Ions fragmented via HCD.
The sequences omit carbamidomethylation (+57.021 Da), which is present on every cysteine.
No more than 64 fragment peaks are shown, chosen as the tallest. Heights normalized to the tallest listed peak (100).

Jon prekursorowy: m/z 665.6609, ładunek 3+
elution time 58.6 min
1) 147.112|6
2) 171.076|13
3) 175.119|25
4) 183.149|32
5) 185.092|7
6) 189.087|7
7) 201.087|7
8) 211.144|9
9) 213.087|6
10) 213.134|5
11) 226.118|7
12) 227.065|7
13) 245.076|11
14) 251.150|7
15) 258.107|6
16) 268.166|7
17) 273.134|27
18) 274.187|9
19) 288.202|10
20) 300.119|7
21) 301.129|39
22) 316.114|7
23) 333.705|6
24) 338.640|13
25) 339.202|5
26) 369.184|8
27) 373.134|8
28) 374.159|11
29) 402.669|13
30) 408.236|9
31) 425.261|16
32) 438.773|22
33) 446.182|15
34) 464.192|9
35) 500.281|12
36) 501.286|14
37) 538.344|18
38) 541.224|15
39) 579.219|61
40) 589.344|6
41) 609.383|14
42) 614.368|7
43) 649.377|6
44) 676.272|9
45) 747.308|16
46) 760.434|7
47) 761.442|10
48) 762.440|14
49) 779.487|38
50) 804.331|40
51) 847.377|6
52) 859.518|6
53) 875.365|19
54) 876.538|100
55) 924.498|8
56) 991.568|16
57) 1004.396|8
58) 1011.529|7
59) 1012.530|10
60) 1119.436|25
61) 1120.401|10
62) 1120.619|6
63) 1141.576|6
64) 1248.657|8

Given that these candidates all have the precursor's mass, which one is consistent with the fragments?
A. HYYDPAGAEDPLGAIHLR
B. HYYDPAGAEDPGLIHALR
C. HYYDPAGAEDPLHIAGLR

Which one? A, HYYDPAGAEDPLGAIHLR. Matched b and y ions by option: 24 for A, 21 for B and 21 for C.

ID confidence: secure, 99%
Matched peaks:
ion	m/z
y1	175.119
int PL-28	183.149
int DP-28	185.092
int AE	201.087
int PL	211.144
int DP	213.087
y3^2+	213.134
int PAG	226.118
int ED-18	227.065
int ED	245.076
int IH	251.150
int GAE	258.107
int PLG	268.166
a2	273.134
y2	288.202
b2	301.129
int AED	316.114
y6^2+	333.705
b5^2+	338.640
int PLGA	339.202
int GAED	373.134
b6^2+	374.159
b7^2+	402.669
y3-17	408.236
y3	425.261
y8^2+	438.773
b3-18	446.182
b3	464.192
y4	538.344
int PAGAED	541.224
b4	579.219
int PLGAIH	589.344
y5	609.383
y6-17	649.377
b5	676.272
b6	747.308
y7	779.487
b7	804.331
a8	847.377
y8-17	859.518
b8	875.365
y8	876.538
y9	991.568
b10	1119.436
y10	1120.619
y12	1248.657